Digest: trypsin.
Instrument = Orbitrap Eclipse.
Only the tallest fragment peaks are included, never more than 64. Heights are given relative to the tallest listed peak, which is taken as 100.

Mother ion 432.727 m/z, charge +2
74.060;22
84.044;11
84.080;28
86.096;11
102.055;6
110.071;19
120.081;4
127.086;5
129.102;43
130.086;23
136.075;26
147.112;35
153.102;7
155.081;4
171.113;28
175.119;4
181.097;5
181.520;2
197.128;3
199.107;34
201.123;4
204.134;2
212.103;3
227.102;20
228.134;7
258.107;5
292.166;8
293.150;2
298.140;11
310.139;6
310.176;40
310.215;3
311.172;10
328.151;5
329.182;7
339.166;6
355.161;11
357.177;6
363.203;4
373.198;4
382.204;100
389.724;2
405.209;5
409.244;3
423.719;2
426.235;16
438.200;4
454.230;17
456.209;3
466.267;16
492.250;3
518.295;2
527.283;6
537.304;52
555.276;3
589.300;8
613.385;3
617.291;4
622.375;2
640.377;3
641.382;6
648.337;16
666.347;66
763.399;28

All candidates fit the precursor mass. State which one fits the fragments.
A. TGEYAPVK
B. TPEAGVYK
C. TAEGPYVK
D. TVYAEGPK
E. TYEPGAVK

Option B, TPEAGVYK. The matched b and y ions number 3 for A, 12 for B, 5 for C, 4 for D and 3 for E.

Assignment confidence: 0.99
Fragment matches:
74.060: a1+
84.044: E-H2O immonium
84.080: K-NH3 immonium
102.055: E immonium
129.102: y1-H2O+
130.086: y1-NH3+
136.075: Y immonium
147.112: y1+
171.113: a2+
181.097: b2-H2O+
199.107: b2+
227.102: PE internal
228.134: AGV internal
258.107: EAG internal
292.166: y2-H2O+
293.150: y2-NH3+
298.140: PEA internal
310.139: b3-H2O+
310.176: y2+
328.151: b3+
355.161: PEAG internal
357.177: EAGV internal
373.198: y7-H2O++
382.204: y7++
409.244: y3+
423.719: parent-H2O++
438.200: b5-H2O+
454.230: PEAGV internal
456.209: b5+
466.267: y4+
527.283: a6+
537.304: y5+
555.276: b6+
617.291: PEAGVY internal
648.337: y6-H2O+
666.347: y6+
763.399: y7+